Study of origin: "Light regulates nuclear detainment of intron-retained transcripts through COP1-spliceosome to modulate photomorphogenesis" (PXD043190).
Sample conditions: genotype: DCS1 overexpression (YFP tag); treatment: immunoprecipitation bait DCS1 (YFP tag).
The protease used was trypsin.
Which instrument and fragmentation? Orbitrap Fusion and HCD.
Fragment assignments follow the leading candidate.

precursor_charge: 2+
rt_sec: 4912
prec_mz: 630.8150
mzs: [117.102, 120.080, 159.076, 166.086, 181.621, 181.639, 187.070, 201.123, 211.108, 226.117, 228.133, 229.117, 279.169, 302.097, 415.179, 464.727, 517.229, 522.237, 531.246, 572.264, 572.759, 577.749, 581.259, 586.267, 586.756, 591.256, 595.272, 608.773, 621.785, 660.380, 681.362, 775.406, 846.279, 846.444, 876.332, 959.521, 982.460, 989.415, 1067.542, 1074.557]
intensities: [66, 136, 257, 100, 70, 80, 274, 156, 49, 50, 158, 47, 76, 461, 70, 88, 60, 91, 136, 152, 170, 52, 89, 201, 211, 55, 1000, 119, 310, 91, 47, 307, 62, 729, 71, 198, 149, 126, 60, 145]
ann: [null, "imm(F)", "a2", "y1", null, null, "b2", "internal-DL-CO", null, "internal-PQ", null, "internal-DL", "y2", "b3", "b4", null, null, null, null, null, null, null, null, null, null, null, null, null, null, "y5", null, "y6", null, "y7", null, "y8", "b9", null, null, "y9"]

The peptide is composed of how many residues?
11 residues in total.

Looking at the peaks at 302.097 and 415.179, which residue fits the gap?
A gap of 113.082 fits leucine or isoleucine (L/I), residue mass 113.084.

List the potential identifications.
DADLADRPQLF
Match probability: 99%

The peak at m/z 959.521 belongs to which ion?
m/z 959.521 is identified as y8, representing the last 8 residues (LADRPQLF), charge 1+.

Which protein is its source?
Dihomomethionine N-hydroxylase (CYP79F1, Q949U1), residues 109 to 119 (other genes whose proteins hold it: 4).